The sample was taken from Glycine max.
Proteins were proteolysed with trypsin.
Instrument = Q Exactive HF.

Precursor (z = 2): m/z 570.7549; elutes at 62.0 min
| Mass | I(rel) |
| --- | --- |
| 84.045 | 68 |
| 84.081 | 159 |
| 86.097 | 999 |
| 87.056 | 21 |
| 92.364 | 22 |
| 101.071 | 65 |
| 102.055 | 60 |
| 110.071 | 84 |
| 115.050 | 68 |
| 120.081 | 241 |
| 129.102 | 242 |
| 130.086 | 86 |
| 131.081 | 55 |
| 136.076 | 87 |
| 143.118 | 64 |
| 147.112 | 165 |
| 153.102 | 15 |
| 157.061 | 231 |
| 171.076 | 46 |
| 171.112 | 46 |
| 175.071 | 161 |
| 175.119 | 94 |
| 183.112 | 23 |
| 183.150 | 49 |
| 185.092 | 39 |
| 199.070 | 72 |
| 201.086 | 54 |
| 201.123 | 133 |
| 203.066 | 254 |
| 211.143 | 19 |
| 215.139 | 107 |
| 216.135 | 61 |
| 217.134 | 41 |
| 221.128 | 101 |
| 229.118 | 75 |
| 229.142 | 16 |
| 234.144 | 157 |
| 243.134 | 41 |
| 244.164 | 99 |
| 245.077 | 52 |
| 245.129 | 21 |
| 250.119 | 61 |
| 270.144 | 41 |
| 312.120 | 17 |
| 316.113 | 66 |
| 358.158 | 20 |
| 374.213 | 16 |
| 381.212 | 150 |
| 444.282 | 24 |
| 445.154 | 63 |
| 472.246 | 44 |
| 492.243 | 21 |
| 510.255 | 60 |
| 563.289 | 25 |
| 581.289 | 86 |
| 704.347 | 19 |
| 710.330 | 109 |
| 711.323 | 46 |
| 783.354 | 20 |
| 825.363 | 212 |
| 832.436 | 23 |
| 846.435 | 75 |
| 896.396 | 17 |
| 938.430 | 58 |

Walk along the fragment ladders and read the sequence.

The precursor ion at m/z 570.7549 carries charge 2+, so its neutral mass is 1139.495 Da.

y series, reading in from the C-terminus, initial value water plus a proton (19.018):
y1 147.112: +128.094 = K
y2 234.144: +87.032 = S
y3 381.212: +147.068 = F
y4 510.255: +129.043 = E
y5 581.289: +71.034 = A
y6 710.330: +129.041 = E
y7 825.363: +115.033 = D
Spacing between the final y ion and MH+: 315.14 = possibly E + W

Result: [gap 315.14]DEAEFSK, incomplete where a mass is shown.

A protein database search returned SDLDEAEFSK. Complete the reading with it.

315.14 Da is SDL, whose residues add up to 315.143.
Whole peptide: calculated 1139.498 Da, measured 1139.495.

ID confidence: 0.99
Assigned peaks: L/I immonium (86.097), b2 (203.066), y1-H2O (129.102), F immonium (120.081), y7 (825.363), y1 (147.112), a2 (175.071), K-NH3 immonium (84.081), y2 (234.144), y3 (381.212), internal DL-CO (201.123), y6 (710.330), y1-NH3 (130.086), y5 (581.289), internal DL (229.118), E-H2O immonium (84.045), internal DEA (316.113), internal DEAE (445.154), y2-H2O (216.135), E immonium (102.055), y4 (510.255), internal EA (201.086), internal DE (245.077), y4-H2O (492.243), internal LDE (358.158)